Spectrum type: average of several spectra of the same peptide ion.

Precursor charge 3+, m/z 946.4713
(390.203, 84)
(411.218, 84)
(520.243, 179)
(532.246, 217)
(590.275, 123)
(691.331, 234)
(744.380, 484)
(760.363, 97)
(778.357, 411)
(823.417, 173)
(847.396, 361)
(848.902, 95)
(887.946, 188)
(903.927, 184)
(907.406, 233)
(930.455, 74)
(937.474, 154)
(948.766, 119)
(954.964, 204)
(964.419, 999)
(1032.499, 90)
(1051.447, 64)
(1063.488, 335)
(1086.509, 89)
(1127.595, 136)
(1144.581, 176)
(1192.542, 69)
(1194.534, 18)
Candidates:
#1 IEPAYGLWTLPAGYLEVGESTAEGASR, confident
Modifications: none
Calculated monoisotopic mass: 2836.3919 Da
Cleavages seen: 13 of 26
Stretches of unproven order: I1-A4, Y5-L7, P11-L15, A22-E23, G24-R27
Peak identities: 390.203 [y4], 590.275 [y6], 691.331 [y7], 778.357 [y8], 907.406 [y9], 964.419 [y10], 1063.488 [y11], 532.246 [y11++], 1192.542 [y12], 847.396 [y17++], 903.927 [y18++], 411.218 [b4], 744.380 [b7], 930.455 [b8], 1144.581 [b10], 520.243 [internal YGLW]

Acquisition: The analysed material came from Zea mays. Fragmentation used: CID.